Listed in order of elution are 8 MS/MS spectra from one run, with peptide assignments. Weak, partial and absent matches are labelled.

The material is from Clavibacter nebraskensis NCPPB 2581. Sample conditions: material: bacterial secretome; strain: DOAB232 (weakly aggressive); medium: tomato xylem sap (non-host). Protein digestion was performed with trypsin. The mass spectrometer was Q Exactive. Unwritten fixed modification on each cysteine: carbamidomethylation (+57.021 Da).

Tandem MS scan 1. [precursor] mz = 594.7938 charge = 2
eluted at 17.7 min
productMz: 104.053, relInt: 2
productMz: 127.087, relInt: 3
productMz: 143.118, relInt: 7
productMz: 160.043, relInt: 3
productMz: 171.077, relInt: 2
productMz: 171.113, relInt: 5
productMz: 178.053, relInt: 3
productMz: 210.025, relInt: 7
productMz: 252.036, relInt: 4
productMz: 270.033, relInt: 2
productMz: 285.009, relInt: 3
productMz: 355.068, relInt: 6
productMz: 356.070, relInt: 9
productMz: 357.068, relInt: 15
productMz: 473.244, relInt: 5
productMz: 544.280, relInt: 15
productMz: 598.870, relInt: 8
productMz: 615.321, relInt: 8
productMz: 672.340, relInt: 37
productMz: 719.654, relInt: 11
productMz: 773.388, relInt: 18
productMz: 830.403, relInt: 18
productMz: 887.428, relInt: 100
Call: AVMGGTGAASNPR (0.99)
Elemental formula: C47H81N17O17S
Share of listed intensity explained: 74%
Ion assignments: 104.053 = imm M | 143.118 = a2 | 171.113 = b2 | 473.244 = y4 | 544.280 = y5 | 615.321 = y6 | 672.340 = y7 | 773.388 = y8 | 830.403 = y9 | 887.428 = y10

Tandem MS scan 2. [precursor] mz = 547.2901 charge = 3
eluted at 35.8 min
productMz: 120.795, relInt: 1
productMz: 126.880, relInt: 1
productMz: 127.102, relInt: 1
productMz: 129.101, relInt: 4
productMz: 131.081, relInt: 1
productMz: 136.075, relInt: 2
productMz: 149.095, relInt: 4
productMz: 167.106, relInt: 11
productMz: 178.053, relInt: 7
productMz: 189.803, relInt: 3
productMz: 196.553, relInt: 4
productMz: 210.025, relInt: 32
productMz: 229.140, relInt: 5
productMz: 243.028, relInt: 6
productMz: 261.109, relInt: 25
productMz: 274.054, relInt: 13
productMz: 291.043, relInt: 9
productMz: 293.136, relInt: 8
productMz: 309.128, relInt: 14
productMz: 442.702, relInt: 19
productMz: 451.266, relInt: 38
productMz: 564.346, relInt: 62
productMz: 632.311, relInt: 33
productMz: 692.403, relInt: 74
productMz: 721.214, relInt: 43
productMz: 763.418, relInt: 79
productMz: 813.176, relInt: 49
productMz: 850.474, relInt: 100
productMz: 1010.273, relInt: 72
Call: YRPGSASASAQLLYR (0.90)
Elemental formula: C72H114N22O22
Share of listed intensity explained: 43%
Ion assignments: 136.075 = imm Y | 451.266 = y3 | 564.346 = y4 | 632.311 = b6 | 692.403 = y5 | 850.474 = y7

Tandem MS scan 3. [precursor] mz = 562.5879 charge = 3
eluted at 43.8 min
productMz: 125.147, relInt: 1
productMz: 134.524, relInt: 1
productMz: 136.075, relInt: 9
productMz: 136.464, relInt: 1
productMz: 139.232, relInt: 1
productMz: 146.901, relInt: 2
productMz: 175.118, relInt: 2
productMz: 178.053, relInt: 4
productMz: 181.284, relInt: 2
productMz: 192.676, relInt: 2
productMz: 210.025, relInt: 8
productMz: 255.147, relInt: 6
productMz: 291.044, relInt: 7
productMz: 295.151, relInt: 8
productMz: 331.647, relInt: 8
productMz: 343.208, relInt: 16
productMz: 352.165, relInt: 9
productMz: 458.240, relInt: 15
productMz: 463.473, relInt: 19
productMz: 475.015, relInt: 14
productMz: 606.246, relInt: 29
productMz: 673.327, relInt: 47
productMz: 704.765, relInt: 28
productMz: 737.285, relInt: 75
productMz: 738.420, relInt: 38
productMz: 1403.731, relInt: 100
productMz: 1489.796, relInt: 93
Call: [Gln->pyro-Glu]-QGHNWMLYSQDAPR (0.90)
Elemental formula: C74H104N22O22S
Share of listed intensity explained: 37%
Ion assignments: 136.075 = imm Y | 175.118 = y1 | 255.147 = y2-NH3 | 343.208 = y3 | 458.240 = y4 | 606.246 = b5 | 673.327 = y6 | 737.285 = b6

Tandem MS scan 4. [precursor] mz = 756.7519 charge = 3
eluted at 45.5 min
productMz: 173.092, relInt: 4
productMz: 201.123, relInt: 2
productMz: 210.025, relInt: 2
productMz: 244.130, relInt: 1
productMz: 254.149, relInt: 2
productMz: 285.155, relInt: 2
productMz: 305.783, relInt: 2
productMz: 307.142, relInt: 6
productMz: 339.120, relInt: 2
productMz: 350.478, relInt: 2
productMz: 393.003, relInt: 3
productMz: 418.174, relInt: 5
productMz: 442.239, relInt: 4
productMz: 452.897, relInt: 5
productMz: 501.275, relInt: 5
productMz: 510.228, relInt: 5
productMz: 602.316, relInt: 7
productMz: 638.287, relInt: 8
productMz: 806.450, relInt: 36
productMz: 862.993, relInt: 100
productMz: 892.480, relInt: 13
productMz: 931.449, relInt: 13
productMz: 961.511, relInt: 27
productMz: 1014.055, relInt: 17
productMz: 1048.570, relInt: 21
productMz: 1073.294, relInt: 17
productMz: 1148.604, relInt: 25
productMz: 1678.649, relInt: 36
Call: TAASNVIVLSRPPAATALVECK (0.60)
Ion assignments: 173.092 = b2 | 201.123 = internal-LS | 244.130 = b3 | 307.142 = y2 | 418.174 = y3-H2O | 806.450 = y15++ | 862.993 = y16++ | 1048.570 = y20++

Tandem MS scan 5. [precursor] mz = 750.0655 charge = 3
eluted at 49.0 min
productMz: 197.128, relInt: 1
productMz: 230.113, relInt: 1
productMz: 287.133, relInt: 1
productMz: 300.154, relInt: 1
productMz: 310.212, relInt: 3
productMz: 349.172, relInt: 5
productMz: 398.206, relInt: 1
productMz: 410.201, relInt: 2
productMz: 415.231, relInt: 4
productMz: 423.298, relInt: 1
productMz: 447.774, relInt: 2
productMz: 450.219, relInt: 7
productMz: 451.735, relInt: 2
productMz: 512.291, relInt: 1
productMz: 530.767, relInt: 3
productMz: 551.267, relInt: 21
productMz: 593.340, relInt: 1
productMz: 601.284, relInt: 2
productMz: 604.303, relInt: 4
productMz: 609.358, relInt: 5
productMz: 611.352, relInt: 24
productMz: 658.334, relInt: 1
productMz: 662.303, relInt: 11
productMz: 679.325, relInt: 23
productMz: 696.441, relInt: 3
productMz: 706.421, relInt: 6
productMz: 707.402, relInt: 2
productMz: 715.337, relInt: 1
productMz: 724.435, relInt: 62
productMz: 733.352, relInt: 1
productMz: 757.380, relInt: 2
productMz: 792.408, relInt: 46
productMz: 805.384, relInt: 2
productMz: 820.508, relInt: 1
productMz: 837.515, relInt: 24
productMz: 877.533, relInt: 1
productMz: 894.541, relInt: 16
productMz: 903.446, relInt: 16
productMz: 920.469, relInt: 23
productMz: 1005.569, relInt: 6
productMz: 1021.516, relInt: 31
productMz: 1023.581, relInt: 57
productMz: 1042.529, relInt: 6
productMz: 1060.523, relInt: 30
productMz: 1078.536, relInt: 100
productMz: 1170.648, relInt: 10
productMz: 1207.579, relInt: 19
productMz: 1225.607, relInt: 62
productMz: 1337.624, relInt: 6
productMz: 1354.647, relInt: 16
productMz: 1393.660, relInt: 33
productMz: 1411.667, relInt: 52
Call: KNTAPVLLGEFGTQLQTTSDK (0.99)
Elemental formula: C98H162N26O34
Share of listed intensity explained: 96%
Ion assignments: 197.128 = internal-PV | 230.113 = internal-TQ | 287.133 = internal-NTA | 300.154 = internal-LGE | 310.212 = internal-PVL | 349.172 = y3 | 398.206 = b4-NH3 | 415.231 = b4 | 423.298 = internal-PVLL | 447.774 = b9++ | 450.219 = y4 | 451.735 = y8-H2O++ | 530.767 = y10-H2O++ | 551.267 = y5 | 593.340 = b6-H2O | 604.303 = y11-H2O++ | 609.358 = internal-PVLLGE | 611.352 = b6 | 662.303 = y6-NH3 | 679.325 = y6 | 696.441 = a7 | 706.421 = b7-H2O | 707.402 = b7-NH3 | 724.435 = b7 | 792.408 = y7 | 837.515 = b8 | 894.541 = b9 | 903.446 = y8-NH3 | 920.469 = y8 | 1005.569 = b10-H2O | 1021.516 = y9 | 1023.581 = b10 | 1042.529 = b20-H2O++ | 1060.523 = y10-H2O | 1078.536 = y10 | 1170.648 = b11 | 1225.607 = y11 | 1337.624 = y12-NH3 | 1354.647 = y12 | 1393.660 = y13-H2O | 1411.667 = y13

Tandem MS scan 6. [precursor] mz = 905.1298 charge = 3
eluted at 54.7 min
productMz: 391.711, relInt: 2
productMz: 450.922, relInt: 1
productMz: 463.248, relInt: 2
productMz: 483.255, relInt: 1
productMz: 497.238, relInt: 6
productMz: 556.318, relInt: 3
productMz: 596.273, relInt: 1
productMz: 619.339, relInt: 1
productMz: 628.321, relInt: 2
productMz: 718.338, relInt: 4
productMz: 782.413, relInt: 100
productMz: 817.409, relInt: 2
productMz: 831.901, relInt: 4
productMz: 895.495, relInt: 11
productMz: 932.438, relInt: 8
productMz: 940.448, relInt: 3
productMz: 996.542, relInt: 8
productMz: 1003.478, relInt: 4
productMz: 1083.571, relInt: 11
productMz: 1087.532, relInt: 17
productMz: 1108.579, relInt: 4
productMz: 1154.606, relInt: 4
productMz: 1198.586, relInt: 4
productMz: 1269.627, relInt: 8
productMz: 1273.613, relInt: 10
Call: AEVGLSAPGSFTVEVDASTIPEGAGVPR (0.90)
Elemental formula: C118H189N31O42
Share of listed intensity explained: 69%
Ion assignments: 391.711 = y8++ | 556.318 = y6 | 628.321 = b7 | 782.413 = b9 | 895.495 = y9 | 996.542 = y10 | 1083.571 = y11 | 1154.606 = y12 | 1198.586 = y25-H2O++ | 1269.627 = y13

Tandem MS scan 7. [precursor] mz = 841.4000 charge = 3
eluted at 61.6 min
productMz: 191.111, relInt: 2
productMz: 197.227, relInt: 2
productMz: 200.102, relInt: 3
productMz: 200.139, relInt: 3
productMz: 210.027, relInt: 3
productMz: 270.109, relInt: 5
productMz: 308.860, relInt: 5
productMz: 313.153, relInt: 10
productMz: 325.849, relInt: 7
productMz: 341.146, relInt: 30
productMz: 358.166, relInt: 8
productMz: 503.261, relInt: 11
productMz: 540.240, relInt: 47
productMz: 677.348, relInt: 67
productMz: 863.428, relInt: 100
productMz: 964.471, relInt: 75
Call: [Gln->pyro-Glu]-QSAAQAGFNLIDSNSATWGADLSSK (0.90)
Elemental formula: C108H164N30O40
Share of listed intensity explained: 89%
Ion assignments: 200.102 = internal-AQ | 270.109 = b3 | 313.153 = a4 | 341.146 = b4 | 540.240 = b6 | 677.348 = y7 | 863.428 = y8 | 964.471 = y9

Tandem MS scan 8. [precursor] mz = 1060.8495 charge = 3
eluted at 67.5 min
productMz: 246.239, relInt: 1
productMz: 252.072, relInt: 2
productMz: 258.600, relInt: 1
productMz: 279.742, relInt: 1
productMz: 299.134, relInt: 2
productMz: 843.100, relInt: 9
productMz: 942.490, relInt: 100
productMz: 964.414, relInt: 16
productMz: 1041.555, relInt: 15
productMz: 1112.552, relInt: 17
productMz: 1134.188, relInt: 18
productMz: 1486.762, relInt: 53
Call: NPENYFAQIEQAAFAPSNFVPGIQTSPDK (0.60)
Ion assignments: 299.134 = internal-PSN | 942.490 = y9 | 964.414 = b8 | 1041.555 = y10 | 1486.762 = y14